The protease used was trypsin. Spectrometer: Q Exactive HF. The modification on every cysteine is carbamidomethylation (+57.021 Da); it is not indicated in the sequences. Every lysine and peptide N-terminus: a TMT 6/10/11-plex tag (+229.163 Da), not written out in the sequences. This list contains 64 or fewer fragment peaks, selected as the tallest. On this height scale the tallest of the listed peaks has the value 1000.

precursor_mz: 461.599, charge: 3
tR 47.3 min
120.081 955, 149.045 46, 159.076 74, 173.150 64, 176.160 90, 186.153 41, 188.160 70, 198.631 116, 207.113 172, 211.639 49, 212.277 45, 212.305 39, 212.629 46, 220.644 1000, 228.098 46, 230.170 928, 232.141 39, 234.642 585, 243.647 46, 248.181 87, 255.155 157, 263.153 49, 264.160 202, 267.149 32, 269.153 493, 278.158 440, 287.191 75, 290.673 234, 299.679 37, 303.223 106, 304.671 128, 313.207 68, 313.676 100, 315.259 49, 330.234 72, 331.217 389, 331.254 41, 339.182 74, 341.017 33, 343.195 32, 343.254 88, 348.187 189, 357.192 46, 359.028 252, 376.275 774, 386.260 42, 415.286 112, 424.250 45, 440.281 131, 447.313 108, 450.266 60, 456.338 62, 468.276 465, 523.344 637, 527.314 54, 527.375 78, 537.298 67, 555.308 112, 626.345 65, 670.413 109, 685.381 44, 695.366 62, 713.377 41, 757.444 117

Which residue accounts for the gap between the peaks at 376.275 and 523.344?
Subtraction gives 147.069, which matches the residue mass of phenylalanine (F) (147.068).

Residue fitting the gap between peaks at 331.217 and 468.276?
The interval measures 137.059 and matches histidine (H), residue mass 137.059.

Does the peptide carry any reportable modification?
Negative.

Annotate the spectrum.
Imm-F 120.08 | cleaved tag 230.17 | y1 376.28 | y2 523.34 | b2²⁺ 234.64 | b3-H2O²⁺ 269.15 | b2 468.28 | b3²⁺ 278.16 | b1 331.22 | b5-H2O²⁺ 348.19 | a2 440.28 | b4-H2O²⁺ 304.67 | y4 757.44 | b3 555.31 | y3 670.41 | a1 303.22 | b4²⁺ 313.68 | int(SA) 159.08 | b3-H2O 537.30 | b4 626.35 | b5-H2O 695.37 | b2-H2O 450.27 | a3 527.31 | b5²⁺ 357.19 | a5 685.38 | b5 713.38

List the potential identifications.
THSASFFK (prob. 99%)